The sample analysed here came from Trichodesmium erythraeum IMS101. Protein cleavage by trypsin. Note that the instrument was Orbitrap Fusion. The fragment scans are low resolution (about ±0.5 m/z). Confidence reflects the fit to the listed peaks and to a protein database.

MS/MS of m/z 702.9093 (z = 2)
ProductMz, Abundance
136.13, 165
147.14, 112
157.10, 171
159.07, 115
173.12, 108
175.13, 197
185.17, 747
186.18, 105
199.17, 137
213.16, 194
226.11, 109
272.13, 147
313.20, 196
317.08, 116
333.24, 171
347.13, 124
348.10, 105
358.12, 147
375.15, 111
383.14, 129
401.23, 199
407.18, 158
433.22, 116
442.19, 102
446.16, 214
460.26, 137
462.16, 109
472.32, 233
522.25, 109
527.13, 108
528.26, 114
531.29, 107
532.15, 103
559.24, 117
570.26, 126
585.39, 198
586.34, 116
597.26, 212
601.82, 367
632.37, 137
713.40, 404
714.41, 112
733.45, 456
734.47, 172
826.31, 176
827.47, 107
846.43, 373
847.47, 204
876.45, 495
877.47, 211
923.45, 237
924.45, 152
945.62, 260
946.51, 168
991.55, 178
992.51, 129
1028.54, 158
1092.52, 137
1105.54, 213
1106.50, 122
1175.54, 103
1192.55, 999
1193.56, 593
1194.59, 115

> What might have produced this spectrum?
{"IAQM(ox)VITSVLSVK": 0.99}

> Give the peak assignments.
ion	m/z
b2	185.17
y7	733.45
y8	846.43
y11-H2O 2+	601.82
y9	945.62
y4	446.16
y8 isotope	847.47
b3	313.20
y7 isotope	734.47
y3	333.24
a2	157.10
y9 isotope	946.51
y6	632.37
b4	460.26
y10	1092.52
b5	559.24
y1	147.14
a5	531.29
b4-H2O	442.19

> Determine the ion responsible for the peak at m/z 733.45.
Peak m/z 733.45 -> y7: the last 7 residues (TSVLSVK), charge 1+.

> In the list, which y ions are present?
y1, y3, y4, y6, y7, y8, y9 and y10.

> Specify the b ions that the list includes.
b2, b3, b4 and b5.

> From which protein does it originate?
Deoxyuridine 5'-triphosphate nucleotidohydrolase (dut, Q113K0), residues 108 to 120.